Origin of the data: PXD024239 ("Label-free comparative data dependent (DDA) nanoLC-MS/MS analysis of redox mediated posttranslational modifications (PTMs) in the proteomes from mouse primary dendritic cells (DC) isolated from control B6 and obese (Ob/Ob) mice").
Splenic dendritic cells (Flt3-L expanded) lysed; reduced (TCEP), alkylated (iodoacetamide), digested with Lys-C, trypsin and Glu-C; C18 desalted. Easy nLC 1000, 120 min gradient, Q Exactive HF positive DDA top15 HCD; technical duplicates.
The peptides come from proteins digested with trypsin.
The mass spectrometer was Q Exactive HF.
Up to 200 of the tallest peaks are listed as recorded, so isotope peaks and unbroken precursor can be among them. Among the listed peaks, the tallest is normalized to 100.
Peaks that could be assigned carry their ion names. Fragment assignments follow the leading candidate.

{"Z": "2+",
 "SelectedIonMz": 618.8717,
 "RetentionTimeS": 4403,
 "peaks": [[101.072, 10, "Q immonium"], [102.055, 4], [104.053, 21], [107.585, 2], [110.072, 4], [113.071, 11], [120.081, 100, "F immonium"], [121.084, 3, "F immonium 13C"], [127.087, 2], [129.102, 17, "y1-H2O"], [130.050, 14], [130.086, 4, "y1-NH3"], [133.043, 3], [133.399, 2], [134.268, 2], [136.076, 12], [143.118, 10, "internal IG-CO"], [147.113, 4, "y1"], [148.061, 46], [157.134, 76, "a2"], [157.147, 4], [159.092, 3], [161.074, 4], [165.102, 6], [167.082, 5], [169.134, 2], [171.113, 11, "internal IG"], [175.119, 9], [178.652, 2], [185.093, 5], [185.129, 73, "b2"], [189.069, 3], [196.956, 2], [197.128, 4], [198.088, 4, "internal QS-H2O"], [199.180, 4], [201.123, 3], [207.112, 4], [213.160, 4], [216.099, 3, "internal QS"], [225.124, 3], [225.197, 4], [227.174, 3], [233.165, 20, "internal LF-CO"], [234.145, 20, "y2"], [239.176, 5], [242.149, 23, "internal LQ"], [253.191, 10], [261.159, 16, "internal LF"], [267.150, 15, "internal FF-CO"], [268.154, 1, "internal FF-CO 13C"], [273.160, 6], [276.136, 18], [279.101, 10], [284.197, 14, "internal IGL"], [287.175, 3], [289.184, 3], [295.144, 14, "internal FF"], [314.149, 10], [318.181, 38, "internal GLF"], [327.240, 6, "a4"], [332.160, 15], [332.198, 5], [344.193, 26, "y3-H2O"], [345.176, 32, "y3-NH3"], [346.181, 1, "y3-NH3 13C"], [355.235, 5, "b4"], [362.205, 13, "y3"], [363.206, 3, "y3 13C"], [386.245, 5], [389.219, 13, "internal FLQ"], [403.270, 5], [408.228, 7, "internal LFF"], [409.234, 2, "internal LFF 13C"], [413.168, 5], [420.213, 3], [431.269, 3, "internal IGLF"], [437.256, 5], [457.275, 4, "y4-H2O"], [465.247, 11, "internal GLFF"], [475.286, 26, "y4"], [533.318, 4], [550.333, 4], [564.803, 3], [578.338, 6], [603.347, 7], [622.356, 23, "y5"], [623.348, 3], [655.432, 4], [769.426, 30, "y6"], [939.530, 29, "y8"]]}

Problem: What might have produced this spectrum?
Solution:
* IAIGLFFLQSK [0.99]

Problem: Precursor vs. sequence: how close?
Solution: The calculated value is m/z 618.8712, and the resulting error is +0.9 ppm.

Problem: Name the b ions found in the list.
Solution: b2 and b4.

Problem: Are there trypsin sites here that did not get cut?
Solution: Zero.

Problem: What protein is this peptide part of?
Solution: Protein kinase C beta type (Prkcb, P68404), residues 450 to 460.